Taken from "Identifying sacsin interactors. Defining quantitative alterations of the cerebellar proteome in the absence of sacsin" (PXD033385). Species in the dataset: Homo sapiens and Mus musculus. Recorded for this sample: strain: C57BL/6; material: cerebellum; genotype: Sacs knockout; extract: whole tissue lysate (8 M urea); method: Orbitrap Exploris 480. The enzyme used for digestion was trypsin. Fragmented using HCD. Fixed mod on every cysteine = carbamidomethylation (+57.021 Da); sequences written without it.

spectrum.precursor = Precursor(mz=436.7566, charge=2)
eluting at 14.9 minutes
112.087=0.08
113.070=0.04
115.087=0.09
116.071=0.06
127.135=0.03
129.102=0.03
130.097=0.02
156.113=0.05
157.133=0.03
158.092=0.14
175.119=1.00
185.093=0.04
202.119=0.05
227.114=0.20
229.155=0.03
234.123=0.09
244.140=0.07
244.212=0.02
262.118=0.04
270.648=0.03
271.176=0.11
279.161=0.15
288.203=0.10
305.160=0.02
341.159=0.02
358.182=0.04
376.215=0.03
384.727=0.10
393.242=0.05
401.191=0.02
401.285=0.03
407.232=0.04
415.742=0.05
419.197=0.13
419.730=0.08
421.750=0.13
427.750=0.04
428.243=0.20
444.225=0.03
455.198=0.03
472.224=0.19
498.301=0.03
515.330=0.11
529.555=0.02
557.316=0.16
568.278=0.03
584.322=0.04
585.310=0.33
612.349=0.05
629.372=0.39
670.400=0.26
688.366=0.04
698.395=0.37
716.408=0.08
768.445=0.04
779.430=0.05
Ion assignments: 175.119 is y1 +R | 288.203 is y2 +L | 401.285 is y3 +I | 515.330 is y4 +N | 629.372 is y5 +N | 393.242 is y6^2 +R | 244.140 is b2 +SR | 358.182 is b3 +N | 472.224 is b4 +N | 585.310 is b5 +I | 698.395 is b6 +L | 158.092 is y1-17 | 271.176 is y2-17 | 498.301 is y4-17 | 612.349 is y5-17 | 768.445 is y6-17 | 384.727 is y6-17^2 | 227.114 is b2-17 | 341.159 is b3-17 | 455.198 is b4-17 | 568.278 is b5-17 | 557.316 is a5 | 670.400 is a6 | 427.750 is p-18^2 | 428.243 is p-17^2 | 112.087 is immonium R-17
Peptide: SRNNILR
Estimated probability: 0.99
Mods: none; Molecular formula: C35H65N15O11; Error: -0.2 ppm; Intensity explained: 73%; Bond coverage: 6 of 6; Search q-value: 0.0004; Observed mass: 871.499 Da